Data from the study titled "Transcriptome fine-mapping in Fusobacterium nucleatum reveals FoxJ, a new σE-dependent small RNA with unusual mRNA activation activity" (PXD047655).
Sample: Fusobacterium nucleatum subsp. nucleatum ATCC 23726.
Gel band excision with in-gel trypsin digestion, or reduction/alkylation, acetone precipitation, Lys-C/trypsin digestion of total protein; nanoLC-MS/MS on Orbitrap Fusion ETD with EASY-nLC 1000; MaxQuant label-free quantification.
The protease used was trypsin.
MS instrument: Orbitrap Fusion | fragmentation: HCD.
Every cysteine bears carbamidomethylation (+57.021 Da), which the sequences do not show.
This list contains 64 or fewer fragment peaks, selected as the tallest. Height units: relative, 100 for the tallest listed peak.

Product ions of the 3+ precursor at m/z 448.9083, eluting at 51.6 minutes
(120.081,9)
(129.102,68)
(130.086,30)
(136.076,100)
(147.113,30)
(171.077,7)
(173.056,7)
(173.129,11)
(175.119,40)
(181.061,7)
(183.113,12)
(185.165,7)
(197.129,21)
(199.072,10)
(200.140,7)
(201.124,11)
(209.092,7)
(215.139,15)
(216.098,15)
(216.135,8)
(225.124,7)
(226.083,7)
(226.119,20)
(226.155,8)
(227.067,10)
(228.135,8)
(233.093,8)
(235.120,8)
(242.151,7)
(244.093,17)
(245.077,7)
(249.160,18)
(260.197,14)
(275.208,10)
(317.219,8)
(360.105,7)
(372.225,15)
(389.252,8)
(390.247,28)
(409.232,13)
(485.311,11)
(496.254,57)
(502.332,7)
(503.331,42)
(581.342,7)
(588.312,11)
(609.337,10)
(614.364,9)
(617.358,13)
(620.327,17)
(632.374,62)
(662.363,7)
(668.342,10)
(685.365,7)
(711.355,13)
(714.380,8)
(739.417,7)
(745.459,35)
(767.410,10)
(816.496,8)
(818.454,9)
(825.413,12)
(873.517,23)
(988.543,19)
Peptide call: INEDGAIEISKR (confident, 99%)
Error: -1.1 ppm; Share of listed intensity explained: 29%; Bonds covered: 9 of 11; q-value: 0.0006; Protein's organism: Fusobacterium nucleatum; Measured neutral mass: 1343.703 Da; Order not fixed by the main ion series: I1-N2, S10-K11
Assigned peaks:
mz,ion
175.12,y1+
390.25,y3+
503.33,y4+
632.37,y5+
745.46,y6+
816.50,y7+
873.52,y8+
988.54,y9+
228.14,b2+
614.36,y5-H2O+
200.14,a2+
242.15,int GAI
244.09,int DGA